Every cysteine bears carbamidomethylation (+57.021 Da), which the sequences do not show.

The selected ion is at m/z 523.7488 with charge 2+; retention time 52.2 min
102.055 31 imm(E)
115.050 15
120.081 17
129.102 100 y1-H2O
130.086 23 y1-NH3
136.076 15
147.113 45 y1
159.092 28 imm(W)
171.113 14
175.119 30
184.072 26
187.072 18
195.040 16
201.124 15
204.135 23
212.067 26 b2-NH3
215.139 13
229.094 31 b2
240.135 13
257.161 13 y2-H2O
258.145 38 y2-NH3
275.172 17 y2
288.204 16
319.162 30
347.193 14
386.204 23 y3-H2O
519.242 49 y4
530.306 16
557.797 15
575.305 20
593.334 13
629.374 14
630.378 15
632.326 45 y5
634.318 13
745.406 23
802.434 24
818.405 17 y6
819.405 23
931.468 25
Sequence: NNWIDEQK [near certain]
Modified residues: none
Formula: C45H67N13O16
Theoretical neutral mass: 1045.4829 Da
Observed mass: 1045.483 Da
Order not shown by the fragments: D5-E6

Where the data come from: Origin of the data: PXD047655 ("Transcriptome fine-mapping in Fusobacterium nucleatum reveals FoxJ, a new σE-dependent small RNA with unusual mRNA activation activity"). The sample analysed here came from Fusobacterium nucleatum subsp. nucleatum ATCC 23726. Recorded for this sample: strain: ATCC 23726; material: cells; genome: NZ_CP028109.1. Proteolytic enzyme: trypsin. MS instrument: Orbitrap Fusion | fragmentation: HCD.